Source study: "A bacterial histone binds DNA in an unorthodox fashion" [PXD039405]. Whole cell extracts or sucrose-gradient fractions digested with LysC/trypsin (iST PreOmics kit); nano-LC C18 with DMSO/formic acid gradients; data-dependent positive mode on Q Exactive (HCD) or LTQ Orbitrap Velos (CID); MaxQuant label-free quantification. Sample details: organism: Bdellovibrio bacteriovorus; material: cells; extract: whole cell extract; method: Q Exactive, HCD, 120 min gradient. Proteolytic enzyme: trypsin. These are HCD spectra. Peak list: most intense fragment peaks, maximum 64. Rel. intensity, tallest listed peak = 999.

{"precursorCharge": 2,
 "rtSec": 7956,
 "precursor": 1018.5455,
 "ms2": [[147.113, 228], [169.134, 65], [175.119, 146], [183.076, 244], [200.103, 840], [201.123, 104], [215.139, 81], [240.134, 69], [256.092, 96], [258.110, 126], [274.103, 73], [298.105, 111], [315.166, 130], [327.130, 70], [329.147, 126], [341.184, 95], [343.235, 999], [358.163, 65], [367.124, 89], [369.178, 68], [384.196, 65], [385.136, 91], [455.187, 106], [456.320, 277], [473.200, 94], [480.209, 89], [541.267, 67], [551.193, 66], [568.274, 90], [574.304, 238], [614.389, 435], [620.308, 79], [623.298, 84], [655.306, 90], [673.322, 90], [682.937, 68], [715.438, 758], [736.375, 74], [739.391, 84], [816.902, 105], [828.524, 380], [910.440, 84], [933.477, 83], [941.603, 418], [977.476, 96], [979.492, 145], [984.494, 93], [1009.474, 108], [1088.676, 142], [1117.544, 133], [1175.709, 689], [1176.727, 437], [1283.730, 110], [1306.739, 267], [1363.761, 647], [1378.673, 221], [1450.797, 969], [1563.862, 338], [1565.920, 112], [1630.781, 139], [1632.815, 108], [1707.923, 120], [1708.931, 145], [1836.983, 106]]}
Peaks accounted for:
147.113,y1
343.235,y3
456.320,y4
614.389,y6
715.438,y7
828.524,y8
941.603,y9
1088.676,y10
1175.709,y11
1306.739,y12
1363.761,y13
1450.797,y14
1563.862,y15
1707.923,y17
1836.983,y18
200.103,b2
329.147,b3
473.200,b5
673.322,b7
183.076,b2-NH3
455.187,b5-H2O
568.274,b6-H2O
655.306,b7-H2O
201.123,internal-SL
215.139,internal-IT
256.092,internal-EGS-H2O
258.110,internal-QE
274.103,internal-EGS
1708.931,y17 iso1
Rank 1: AQEGSLSGMSFLITGTLPVK (99%)
Elemental formula: C90H150N22O29S
Calculated mass: 2035.0660 Da
Mass error: +5.1 ppm
Share of listed intensity explained: 70%
Bonds covered: 15 of 19
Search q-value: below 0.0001
Organism: Bdellovibrio bacteriovorus
Precursor neutral mass: 2035.076 Da
Order taken from the database: A1-Q2, G4-S5, G15-T16, P18-V19